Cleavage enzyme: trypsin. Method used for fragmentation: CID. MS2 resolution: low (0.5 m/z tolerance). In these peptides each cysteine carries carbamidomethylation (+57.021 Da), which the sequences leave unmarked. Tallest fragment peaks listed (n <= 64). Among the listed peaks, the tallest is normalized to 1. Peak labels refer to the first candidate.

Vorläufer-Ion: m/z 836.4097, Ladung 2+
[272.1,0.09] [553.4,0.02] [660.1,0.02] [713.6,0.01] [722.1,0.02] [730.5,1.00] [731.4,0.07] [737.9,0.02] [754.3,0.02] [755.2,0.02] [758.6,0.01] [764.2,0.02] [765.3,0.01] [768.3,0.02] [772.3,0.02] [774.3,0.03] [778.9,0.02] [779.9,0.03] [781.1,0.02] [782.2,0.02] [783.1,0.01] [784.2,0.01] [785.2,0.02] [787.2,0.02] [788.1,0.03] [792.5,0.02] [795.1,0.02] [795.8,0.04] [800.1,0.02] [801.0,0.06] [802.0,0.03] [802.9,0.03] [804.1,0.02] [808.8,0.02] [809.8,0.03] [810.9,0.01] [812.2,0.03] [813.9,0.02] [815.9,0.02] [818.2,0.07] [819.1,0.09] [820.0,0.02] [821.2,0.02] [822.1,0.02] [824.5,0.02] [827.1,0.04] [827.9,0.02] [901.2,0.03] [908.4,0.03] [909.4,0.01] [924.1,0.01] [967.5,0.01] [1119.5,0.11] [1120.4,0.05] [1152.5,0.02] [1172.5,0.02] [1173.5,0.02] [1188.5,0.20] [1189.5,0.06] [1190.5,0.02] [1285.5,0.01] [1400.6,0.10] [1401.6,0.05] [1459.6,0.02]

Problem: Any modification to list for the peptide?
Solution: The answer is no.

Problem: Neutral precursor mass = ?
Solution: It is 1670.805 Da, since (m/z − 1.00728) × 2 gives that value.

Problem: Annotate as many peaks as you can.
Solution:
272.1	y2
730.5	y13^2
764.2	b8
908.4	y7
909.4	y7+i
1119.5	y9
1172.5	y10-18
1173.5	y10-17
1400.6	b13
1401.6	b13+i

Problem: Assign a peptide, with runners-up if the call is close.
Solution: VLPGDAPNPNYFDPR - 99%

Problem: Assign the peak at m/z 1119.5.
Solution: The peak at m/z 1119.5 is the ion y9, which here means the last 9 residues (PNPNYFDPR), charge 1+.